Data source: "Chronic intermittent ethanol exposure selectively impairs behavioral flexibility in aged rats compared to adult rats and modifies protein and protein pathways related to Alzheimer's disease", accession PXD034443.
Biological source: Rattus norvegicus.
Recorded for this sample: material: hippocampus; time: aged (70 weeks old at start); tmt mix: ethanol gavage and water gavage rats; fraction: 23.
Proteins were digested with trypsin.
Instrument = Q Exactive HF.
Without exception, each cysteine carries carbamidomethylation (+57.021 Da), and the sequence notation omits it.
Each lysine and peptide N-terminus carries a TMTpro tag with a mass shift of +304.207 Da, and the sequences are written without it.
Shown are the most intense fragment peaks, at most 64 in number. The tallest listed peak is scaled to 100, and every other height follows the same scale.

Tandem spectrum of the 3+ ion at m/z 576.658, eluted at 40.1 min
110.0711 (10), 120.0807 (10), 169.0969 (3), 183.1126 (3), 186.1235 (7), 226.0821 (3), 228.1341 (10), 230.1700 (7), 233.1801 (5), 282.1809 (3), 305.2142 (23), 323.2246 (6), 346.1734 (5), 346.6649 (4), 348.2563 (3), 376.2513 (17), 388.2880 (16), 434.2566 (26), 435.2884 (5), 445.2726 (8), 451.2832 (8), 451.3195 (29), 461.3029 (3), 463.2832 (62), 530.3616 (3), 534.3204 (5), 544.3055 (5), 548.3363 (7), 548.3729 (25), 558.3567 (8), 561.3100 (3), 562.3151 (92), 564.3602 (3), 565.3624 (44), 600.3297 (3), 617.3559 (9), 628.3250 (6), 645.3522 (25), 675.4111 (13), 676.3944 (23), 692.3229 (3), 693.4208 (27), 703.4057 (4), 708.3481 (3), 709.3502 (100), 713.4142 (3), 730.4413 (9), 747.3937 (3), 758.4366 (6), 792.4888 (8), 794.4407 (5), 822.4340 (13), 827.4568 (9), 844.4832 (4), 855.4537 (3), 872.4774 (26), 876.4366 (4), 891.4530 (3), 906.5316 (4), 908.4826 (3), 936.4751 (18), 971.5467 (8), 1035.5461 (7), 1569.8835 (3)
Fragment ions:
- 451.32: y1 +K
- 565.36: y2 +N
- 693.42: y3 +Q
- 792.49: y4 +V
- 906.53: y5 +N
- 434.26: b1 +E
- 562.32: b2 +Q
- 709.35: b3 +M[Oxidation]
- 822.43: b4 +L
- 936.48: b5 +N
- 1035.55: b6 +V
- 548.34: y2-NH3
- 675.41: y3-H2O
- 676.39: y3-NH3
- 544.31: b2-H2O
- 645.35: b3-CH4SO
- 692.32: b3-NH3
- 758.44: b4-CH4SO
- 872.48: b5-CH4SO
- 971.55: b6-CH4SO
- 534.32: a2
- 794.44: a4
- 908.48: a5
- 228.13: internal-LN
- 305.21: whole tag
Call: EQM[Oxidation]LNVQNK (0.99)
Modified residues: oxidation on M3; Elemental formula: C61[13C]14H128N16[15N]4O23S; Bonds covered: 8 of 8; Neutral mass: 1726.952 Da; Order not shown by the fragments: none